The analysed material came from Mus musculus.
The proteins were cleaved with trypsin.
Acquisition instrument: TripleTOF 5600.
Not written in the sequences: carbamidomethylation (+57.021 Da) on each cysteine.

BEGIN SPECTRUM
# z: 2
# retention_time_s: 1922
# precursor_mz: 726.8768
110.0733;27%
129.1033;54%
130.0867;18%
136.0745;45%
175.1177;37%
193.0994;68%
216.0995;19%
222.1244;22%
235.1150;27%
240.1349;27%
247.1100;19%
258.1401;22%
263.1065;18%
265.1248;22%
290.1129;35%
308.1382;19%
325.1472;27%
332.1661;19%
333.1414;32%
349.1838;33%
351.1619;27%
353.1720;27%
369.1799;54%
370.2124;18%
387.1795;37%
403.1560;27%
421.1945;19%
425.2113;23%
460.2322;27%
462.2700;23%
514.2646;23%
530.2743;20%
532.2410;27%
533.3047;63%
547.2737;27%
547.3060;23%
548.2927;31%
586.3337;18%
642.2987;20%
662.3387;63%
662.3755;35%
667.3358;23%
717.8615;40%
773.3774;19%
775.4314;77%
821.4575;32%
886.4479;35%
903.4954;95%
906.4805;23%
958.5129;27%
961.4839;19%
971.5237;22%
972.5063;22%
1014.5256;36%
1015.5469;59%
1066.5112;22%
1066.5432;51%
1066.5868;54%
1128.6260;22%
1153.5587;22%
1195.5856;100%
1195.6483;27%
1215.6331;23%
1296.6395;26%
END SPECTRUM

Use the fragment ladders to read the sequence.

Neutral mass 1451.739 Da (precursor m/z 726.8768, 2+).

The y ladder begins at 19.018 (water plus a proton) and is read from the C-terminus:
y1 175.1177: +156.0999 = R
y3 349.1838: +174.0661 = maybe S + S
y4 462.2700: +113.0862 = L/I
y5 533.3047: +71.0347 = A
y6 662.3387: +129.0340 = E
y7 775.4314: +113.0927 = L/I
y8 903.4954: +128.0640 = Q
y9 1066.5432: +163.0478 = Y
y10 1195.5856: +129.0424 = E
End of the y ladder to MH+: 257.16 = a gap that may be R + T (this step gives no order)

So far the sequence reads [257.16 Da]EYQLEAL[174.0661 Da]R, with masses in place of the unread parts. Any L could be I.

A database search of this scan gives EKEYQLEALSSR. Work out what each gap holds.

The gap of 257.16 is EK, calculated 257.138.
The gap of 174.0661 is SS, calculated 174.064.
The peptide's calculated mass is 1451.726 Da.

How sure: 99%
Identified fragments: 136.0745 (immonium Y), 175.1177 (y1), 240.1349 (b2-H2O), 258.1401 (b2), 349.1838 (y3), 369.1799 (b3-H2O), 462.2700 (y4), 532.2410 (b4-H2O), 533.3047 (y5), 662.3387 (y6), 717.8615 (precursor-H2O^2), 773.3774 (b6-H2O), 775.4314 (y7), 886.4479 (y8-NH3), 903.4954 (y8), 1066.5432 (y9), 1195.5856 (y10)